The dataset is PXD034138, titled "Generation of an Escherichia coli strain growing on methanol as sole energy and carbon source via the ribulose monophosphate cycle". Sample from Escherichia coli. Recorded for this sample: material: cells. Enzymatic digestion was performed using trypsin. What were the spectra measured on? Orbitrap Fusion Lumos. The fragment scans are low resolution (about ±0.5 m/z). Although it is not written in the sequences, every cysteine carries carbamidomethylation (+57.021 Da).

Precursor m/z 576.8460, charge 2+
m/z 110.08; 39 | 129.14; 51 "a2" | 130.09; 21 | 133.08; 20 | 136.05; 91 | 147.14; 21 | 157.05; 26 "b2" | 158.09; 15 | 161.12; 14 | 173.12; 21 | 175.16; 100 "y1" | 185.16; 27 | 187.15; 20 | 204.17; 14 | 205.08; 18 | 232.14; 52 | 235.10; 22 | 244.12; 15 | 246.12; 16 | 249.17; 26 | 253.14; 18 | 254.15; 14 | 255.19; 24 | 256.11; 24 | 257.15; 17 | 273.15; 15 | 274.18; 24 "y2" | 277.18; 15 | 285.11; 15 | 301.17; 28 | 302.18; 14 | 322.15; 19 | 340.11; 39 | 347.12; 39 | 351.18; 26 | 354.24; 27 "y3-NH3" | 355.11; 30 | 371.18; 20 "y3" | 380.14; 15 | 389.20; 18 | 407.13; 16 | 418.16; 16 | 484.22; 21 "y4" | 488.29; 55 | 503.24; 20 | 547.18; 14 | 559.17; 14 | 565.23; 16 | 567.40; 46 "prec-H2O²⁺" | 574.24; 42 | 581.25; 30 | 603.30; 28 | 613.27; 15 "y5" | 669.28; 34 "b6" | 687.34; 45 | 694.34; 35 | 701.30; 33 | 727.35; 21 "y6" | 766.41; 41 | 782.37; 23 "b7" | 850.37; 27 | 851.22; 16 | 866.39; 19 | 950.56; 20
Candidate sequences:
  GVLRNELPVR, probability 99%
Molecular formula: C50H89N17O14; Share of listed intensity explained: 24%; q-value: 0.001; Protein match: Aminomethyltransferase (gcvT, Q8XD32); Residues: 290-299; Precursor neutral mass: 1151.677 Da; Residues whose order the peaks leave open: G1-V2, L3-R4